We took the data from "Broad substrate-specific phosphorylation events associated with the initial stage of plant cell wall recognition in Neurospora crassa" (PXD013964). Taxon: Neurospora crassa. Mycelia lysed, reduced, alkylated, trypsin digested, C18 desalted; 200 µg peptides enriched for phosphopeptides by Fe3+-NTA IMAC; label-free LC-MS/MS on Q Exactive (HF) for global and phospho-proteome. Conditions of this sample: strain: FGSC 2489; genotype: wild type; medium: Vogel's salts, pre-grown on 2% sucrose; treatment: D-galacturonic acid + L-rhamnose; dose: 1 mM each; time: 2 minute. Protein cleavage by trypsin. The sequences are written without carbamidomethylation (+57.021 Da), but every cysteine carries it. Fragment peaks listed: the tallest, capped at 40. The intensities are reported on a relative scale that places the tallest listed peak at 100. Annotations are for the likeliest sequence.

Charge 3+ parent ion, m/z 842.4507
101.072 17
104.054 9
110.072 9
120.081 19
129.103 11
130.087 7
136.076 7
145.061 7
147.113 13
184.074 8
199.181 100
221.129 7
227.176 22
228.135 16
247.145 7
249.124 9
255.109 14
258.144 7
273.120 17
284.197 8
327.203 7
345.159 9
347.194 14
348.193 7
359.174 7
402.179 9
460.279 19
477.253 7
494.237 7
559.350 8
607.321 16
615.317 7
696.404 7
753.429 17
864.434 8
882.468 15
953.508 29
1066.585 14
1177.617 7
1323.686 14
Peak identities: 147.11 -> y1; 347.19 -> y3; 460.28 -> y4; 559.35 -> y5; 696.40 -> y6; 753.43 -> y7; 882.47 -> y8; 953.51 -> y9; 477.25 -> y9++; 1066.59 -> y10; 1323.69 -> y12; 227.18 -> b2; 284.20 -> b3; 129.10 -> y1-H2O; 130.09 -> y1-NH3; 258.14 -> y2-H2O; 1177.62 -> y11-NH3; 199.18 -> a2; 221.13 -> internal TF-CO; 228.14 -> internal LN; 247.15 -> internal FV; 249.12 -> internal TF; 255.11 -> internal GNT-H2O; 273.12 -> internal GNT; 327.20 -> internal VLN; 345.16 -> internal NMV; 348.19 -> internal TFV; 359.17 -> internal LNM; 101.07 -> Q immonium; 104.05 -> M immonium; 110.07 -> H immonium; 120.08 -> F immonium
Top hit: LIGNTFVLNMVEQLAEGHVLAEK
Estimated confidence: confident, 99%
Other contenders: nothing close
Modifications: none
Formula: C113H185N29O34S
Matched intensity: 88%
Cleavages seen: 12 of 22
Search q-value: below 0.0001
Measured neutral mass: 2524.330 Da